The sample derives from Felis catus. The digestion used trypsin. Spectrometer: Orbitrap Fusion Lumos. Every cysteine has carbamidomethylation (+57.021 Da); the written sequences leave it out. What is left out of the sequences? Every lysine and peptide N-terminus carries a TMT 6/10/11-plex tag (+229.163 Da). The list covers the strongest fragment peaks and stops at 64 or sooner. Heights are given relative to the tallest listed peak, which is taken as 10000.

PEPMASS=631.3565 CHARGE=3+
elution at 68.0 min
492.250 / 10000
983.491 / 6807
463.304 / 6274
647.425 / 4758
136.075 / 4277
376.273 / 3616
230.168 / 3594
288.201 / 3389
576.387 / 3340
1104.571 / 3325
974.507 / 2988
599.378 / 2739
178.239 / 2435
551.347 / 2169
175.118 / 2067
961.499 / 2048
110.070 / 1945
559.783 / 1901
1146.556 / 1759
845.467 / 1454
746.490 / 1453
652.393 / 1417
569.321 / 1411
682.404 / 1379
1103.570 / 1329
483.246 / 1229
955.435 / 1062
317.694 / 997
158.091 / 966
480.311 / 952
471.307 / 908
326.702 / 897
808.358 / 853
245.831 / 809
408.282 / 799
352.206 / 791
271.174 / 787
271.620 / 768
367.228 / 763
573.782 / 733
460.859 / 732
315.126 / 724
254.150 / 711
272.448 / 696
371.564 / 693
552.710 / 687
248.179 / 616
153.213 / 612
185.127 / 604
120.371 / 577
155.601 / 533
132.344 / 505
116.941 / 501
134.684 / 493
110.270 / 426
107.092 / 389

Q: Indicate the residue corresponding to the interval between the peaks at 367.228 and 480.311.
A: The gap comes to 113.083. The residue that fits is leucine or isoleucine (L/I), residue mass 113.084.

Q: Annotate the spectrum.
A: H immonium at 110.070, Y immonium at 136.075, LA internal at 185.127, whole tag at 230.168, b4-18^2 at 317.694, b4^2 at 326.702, b1 at 367.228, y1 at 376.273, y2 at 463.304, b2 at 480.311, b7-18^2 at 483.246, b7^2 at 492.250, b3 at 551.347, b8^2 at 573.782, y3 at 576.387, y4 at 647.425, b4 at 652.393, y5 at 746.490, b7 at 983.491, b8 at 1146.556

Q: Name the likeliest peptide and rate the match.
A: HLATSEDYVALSK - confident, 99%

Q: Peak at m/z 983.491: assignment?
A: The signal at m/z 983.491 is annotated b7: the first 7 residues (HLATSED), charge 1+.

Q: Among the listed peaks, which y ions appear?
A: y1, y2, y3, y4 and y5.

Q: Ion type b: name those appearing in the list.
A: b1, b2, b3, b4, b7 and b8.

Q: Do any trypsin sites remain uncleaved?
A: The peptide contains none.